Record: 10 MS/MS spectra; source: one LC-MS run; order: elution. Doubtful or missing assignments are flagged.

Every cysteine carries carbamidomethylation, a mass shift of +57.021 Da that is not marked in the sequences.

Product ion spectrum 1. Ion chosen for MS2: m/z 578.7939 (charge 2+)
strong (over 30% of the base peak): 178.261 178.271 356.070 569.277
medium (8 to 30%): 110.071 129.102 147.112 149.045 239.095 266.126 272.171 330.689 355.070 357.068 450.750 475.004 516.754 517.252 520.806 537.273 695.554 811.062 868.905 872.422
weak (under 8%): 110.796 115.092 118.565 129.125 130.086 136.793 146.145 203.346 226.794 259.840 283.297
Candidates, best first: no reliable match
Precursor neutral mass: 1155.573 Da

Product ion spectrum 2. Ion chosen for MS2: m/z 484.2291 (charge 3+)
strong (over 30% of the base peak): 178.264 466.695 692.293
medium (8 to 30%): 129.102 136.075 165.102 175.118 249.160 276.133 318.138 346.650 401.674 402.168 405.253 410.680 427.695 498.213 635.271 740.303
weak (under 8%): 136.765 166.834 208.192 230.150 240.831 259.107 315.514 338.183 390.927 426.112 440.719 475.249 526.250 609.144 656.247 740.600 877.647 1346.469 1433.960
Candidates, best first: no peptide assigned
Precursor neutral mass: 1449.665 Da

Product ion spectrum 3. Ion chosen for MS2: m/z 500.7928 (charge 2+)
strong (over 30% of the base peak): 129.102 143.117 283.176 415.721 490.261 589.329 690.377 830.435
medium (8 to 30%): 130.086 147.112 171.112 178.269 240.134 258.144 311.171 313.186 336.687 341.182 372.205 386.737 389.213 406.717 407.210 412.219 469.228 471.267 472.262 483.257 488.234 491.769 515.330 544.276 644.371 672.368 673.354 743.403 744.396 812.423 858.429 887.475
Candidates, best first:
1) IDKELINR [0.80]
Precursor neutral mass: 999.571 Da
Interpreted peaks: 515.330 is y4 | 644.371 is y5 | 386.737 is y6²⁺ | 469.228 is b4-NH3

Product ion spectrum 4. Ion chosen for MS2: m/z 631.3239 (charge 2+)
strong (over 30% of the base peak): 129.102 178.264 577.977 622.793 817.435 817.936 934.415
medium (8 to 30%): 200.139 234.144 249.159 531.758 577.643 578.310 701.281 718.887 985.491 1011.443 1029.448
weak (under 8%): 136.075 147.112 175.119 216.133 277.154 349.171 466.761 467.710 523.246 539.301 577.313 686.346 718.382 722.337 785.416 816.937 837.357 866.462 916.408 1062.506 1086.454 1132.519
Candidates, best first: no peptide assigned
Precursor neutral mass: 1260.633 Da

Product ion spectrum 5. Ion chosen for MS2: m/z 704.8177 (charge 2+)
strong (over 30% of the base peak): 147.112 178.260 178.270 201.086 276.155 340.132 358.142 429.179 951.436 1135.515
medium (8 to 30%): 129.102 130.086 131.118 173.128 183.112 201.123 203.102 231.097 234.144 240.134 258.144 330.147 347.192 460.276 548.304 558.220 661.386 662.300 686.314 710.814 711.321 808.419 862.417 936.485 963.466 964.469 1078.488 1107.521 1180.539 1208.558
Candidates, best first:
1) LCGDTSLNNMQR [0.90]
Chemical formula: C54H93N19O21S2
Error: -1.9 ppm
Explained intensity: 9%
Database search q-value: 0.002
From protein: Importin-5 (IPO5, A0A096MPU2)
Precursor neutral mass: 1407.621 Da
Interpreted peaks: 662.300 is y5 | 862.417 is y7 | 963.466 is y8 | 1078.488 is y9 | 1135.515 is y10 | 964.469 is y8 13C
Likely also present: EVDEQM[Oxidation]LSVQSK (2+, m/z 704.83): 147.112 is y1 | 234.144 is y2 | 548.304 is y5 | 661.386 is y6 | 808.419 is y7 | 936.485 is y8

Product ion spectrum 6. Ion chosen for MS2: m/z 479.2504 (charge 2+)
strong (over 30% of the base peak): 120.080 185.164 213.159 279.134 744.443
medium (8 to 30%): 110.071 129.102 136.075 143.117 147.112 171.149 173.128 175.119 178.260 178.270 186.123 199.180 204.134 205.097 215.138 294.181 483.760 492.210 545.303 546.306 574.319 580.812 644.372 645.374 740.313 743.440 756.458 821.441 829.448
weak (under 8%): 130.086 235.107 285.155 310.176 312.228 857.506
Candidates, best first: no peptide assigned
Precursor neutral mass: 956.486 Da

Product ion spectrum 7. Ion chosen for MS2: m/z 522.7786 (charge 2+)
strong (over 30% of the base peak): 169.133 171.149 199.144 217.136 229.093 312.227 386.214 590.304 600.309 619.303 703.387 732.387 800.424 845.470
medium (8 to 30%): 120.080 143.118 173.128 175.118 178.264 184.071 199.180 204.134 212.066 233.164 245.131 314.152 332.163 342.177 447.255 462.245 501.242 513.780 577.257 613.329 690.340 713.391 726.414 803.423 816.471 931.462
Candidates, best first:
1) IMSIVDPNR [0.99]
Chemical formula: C44H77N13O14S
Error: -0.7 ppm
Explained intensity: 28%
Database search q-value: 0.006
From protein: Actinin alpha 1 (ACTN1, A0A2I3MIV3)
Precursor neutral mass: 1043.543 Da
Interpreted peaks: 175.118 is y1 | 386.214 is y3 | 501.242 is y4 | 600.309 is y5 | 713.391 is y6 | 800.424 is y7 | 931.462 is y8 | 245.131 is b2 | 332.163 is b3 | 314.152 is b3-H2O | 217.136 is a2

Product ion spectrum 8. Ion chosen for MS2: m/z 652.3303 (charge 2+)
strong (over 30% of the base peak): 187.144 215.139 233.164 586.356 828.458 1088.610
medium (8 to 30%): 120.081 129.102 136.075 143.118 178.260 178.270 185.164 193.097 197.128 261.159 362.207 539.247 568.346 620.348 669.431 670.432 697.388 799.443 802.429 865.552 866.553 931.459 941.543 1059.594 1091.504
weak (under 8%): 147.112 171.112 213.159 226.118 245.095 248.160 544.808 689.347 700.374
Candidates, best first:
1) VLCELADLQDK [0.90]
Chemical formula: C55H94N14O20S
Error: -2.2 ppm
Explained intensity: 9%
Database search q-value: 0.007
Precursor neutral mass: 1302.646 Da
Interpreted peaks: 147.112 is y1 | 689.347 is y6 | 802.429 is y7 | 1091.504 is y9 | 213.159 is b2 | 129.102 is y1-H2O | 185.164 is a2

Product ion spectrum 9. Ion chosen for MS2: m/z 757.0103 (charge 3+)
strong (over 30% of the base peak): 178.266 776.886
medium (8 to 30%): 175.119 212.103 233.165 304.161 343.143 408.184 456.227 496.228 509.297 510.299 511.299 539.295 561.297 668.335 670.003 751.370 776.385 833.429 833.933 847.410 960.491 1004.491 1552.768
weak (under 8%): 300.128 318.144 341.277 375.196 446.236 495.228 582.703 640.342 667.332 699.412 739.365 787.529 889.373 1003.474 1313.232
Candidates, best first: none found
Precursor neutral mass: 2268.009 Da

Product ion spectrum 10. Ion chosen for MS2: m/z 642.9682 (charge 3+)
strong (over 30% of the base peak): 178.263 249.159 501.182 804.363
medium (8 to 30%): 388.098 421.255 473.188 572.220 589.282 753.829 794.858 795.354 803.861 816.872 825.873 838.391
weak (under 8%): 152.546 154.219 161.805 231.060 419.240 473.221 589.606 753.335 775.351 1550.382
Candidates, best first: unidentified
Precursor neutral mass: 1925.883 Da

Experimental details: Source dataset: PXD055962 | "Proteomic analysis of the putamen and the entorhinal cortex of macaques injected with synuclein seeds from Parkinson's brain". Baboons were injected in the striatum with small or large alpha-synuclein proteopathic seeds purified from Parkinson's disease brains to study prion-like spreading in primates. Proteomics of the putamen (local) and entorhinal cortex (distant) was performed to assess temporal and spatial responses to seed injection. Conditions of this sample: organism: Papio (baboon). Digestion enzyme: trypsin. Instrument used: Orbitrap Fusion Lumos. Fragmentation used: HCD.